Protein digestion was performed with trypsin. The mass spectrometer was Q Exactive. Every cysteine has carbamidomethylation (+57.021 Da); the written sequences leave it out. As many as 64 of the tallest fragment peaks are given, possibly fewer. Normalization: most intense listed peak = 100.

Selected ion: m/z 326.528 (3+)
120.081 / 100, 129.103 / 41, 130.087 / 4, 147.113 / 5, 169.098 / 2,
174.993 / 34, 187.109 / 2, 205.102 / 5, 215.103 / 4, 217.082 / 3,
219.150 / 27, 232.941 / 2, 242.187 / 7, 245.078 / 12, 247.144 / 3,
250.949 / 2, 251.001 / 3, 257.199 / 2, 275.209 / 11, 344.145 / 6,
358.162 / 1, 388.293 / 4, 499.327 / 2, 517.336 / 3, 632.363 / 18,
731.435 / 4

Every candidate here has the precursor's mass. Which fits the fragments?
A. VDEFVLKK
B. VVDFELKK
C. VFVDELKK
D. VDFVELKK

Selected: C, VFVDELKK. The matched b and y ions number 5 for A, 4 for B, 7 for C and 5 for D.

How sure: firm, 99%
Fragment annotation:
  147.11 y1 +K
  275.21 y2 +K
  388.29 y3 +L
  517.34 y4 +E
  632.36 y5 +D
  731.44 y6 +V
  247.14 b2 +VF
  129.10 y1-18
  130.09 y1-17
  257.20 y2-18
  499.33 y4-18
  219.15 a2
  187.11 int. VD-28
  215.10 int. VD
  217.08 int. DE-28
  242.19 int. LK
  245.08 int. DE
  344.15 int. VDE
  358.16 int. DEL
  120.08 F immonium